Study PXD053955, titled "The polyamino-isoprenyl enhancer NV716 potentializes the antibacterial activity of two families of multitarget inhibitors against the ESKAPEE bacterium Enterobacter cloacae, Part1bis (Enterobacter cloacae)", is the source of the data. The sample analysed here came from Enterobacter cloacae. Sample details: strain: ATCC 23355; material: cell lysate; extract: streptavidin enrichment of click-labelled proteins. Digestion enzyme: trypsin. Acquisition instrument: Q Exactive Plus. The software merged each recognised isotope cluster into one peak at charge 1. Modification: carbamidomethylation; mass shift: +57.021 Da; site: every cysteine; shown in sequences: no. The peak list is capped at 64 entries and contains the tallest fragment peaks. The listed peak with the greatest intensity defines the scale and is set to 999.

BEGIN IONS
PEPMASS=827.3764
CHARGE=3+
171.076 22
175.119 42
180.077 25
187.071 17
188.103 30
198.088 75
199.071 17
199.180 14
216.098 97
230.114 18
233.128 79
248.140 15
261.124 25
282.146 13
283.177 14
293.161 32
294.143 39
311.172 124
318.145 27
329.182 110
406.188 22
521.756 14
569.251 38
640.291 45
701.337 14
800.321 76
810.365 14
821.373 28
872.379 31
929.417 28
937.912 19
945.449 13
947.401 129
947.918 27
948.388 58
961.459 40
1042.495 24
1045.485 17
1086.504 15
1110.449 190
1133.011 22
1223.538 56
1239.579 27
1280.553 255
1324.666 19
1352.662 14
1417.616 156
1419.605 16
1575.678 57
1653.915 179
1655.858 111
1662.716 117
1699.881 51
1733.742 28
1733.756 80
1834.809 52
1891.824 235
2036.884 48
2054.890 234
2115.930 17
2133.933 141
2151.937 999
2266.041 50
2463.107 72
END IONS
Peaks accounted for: {"y1 +R": 175.119, "y3 +CA": 406.188, "y4 +Y": 569.251, "y5 +A": 640.291, "y6 +C": 800.321, "y8 +YF": 1110.449, "y9 +L": 1223.538, "y10 +G": 1280.553, "y11 +H": 1417.616, "y13 +GT": 1575.678, "y14 +S": 1662.716, "y15 +A": 1733.756, "y16 +T": 1834.809, "y17 +G": 1891.824, "y18 +Y": 2054.890, "y19 +P": 2151.937, "y20^2 +L": 1133.011, "b2 +QS": 216.098, "b3 +L": 329.182, "y17-NH3^2": 937.912, "y18-H2O": 2036.884, "y19-H2O": 2133.933, "b2-H2O": 198.088, "b2-NH3": 199.071, "b3-H2O": 311.172, "b11-H2O": 1045.485, "b13-H2O": 1239.579, "b14-H2O": 1352.662, "b18-NH3^2": 947.918, "a2": 188.103, "prec-H2O^3": 821.373, "int(GTA)": 230.114, "int(PY-CO)": 233.128, "int(PY)": 261.124, "int(PYG)": 318.145}
What it could be:
1. QSLPYGTASGTHGLYFCAYCAR, almost certain, 99%
Modifications: only the fixed ones
Error: +1.0 ppm
Measured neutral mass: 2479.107 Da